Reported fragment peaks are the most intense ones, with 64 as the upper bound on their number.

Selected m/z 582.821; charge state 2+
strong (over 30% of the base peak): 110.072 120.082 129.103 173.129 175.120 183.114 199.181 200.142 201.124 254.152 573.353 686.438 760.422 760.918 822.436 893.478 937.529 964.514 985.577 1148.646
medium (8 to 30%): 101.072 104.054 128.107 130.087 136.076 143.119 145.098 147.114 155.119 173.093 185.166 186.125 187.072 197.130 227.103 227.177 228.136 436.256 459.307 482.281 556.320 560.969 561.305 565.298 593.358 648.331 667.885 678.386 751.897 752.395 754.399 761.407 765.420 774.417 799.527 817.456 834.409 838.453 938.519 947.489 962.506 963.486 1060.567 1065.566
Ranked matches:
- VTAAGSIEAFAK	0.99
Theoretical neutral mass: 1163.6186 Da
Intensity explained: 41%
Bonds covered: 10 of 11
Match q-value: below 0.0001
Protein: DegV domain-containing protein CPE0026 (DEACI_2597, A0A8S0XC30)
Residues: 192-203
Organism: Acididesulfobacillus acetoxydans
Neutral mass: 1163.627 Da
Residues whose order the peaks leave open: A9-F10
Annotation: imm F 120.082, y1-H2O 129.103, y1-NH3 130.087, y1 147.114, a2 173.129, b2-H2O 183.114, y2-H2O 200.142, b2 201.124, b3-H2O 254.152, y4 436.256, y5 565.298, y6 678.386, y7 765.420, y8 822.436, y9 893.478, b10 947.489, y10 964.514, y11 1065.566

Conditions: Source species: Acididesulfobacillus acetoxydans. The sample: strain: DSM 29876; material: cells; medium: anoxic basal medium with glycerol and yeast extract; time: mid-exponential phase; treatment: nitrate as electron acceptor (20 mM nitrate). Digested with trypsin. Measured on Orbitrap Exploris 480 (HCD).